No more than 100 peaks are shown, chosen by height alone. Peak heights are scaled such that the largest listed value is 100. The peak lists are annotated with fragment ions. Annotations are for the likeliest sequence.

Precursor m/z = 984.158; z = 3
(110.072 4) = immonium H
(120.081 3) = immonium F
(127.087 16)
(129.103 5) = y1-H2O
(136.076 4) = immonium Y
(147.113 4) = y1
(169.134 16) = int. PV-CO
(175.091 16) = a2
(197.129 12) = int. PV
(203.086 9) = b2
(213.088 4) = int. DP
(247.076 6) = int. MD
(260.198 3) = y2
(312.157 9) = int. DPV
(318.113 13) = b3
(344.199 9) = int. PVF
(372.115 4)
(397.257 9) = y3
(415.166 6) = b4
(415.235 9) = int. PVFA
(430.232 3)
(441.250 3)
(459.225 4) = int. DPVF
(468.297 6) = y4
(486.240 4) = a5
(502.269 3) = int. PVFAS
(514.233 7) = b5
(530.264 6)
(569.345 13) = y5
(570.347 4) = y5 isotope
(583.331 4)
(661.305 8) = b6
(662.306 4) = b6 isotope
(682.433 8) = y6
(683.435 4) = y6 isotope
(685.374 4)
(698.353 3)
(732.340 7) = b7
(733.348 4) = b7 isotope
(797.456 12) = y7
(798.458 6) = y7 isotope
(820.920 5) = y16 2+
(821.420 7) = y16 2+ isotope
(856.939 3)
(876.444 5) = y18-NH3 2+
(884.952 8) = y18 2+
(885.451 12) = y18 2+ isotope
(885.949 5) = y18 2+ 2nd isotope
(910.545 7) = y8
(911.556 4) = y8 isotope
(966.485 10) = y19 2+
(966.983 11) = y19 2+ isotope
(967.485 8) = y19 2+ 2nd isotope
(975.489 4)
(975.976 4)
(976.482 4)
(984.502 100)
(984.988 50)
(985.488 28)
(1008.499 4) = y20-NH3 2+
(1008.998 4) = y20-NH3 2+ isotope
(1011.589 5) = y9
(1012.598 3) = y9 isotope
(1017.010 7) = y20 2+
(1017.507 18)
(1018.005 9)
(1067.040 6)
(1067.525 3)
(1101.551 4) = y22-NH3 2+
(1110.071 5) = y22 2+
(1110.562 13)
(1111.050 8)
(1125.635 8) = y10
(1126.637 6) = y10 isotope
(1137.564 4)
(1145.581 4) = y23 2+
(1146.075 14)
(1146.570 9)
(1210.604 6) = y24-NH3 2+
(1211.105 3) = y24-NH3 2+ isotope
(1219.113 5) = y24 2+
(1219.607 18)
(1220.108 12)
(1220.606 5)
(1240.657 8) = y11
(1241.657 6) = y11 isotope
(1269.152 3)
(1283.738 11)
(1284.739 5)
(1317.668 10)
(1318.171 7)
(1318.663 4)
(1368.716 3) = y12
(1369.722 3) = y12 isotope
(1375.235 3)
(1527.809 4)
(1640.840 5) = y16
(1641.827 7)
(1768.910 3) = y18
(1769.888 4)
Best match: AMDPVFASVTYGAGGGTQDNTLDITAHLK
How sure: 99%
Close rivals: none close
Backbone bonds with an ion: 22 of 28; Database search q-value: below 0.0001; Taxon: Nitratidesulfovibrio vulgaris; Measured neutral mass: 2949.452 Da; Residues the ladder does not order: A1-M2, S8-V9, G12-A13, G14-T17

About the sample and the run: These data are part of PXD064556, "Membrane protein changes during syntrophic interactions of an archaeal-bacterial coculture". Species listed for the study: Nitratidesulfovibrio vulgaris str. Hildenborough and Methanococcus maripaludis S2. Experimental condition: material: whole cells; medium: CCMA medium, anaerobic, 37 °C; time: stationary phase. Digestion of the proteins employed trypsin. Instrument and fragmentation method: Orbitrap Exploris 480, HCD.